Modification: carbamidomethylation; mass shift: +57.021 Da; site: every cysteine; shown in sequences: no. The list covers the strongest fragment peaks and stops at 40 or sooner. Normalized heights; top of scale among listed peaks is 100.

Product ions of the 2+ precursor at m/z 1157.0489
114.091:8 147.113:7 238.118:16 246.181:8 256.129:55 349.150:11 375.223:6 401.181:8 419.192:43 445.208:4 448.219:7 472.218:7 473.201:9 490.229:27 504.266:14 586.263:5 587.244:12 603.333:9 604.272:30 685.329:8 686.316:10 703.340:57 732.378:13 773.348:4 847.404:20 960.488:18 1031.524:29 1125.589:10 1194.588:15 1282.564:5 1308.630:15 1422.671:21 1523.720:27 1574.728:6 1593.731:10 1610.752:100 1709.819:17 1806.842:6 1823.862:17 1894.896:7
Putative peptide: no peptide assigned
Measured neutral mass: 2312.083 Da

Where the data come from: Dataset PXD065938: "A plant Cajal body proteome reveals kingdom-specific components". This sample is of Nicotiana benthamiana origin. Sample conditions: material: leaf nuclear fractions and isolated Cajal bodies; extract: fluorescence-activated sorted nuclei and particles, crosslink reversed; method: label-free, Orbitrap Exploris 480, top20 HCD; pooled peak list. Proteins were proteolysed with trypsin. Charge deconvolution was applied to those fragments whose charge was readable.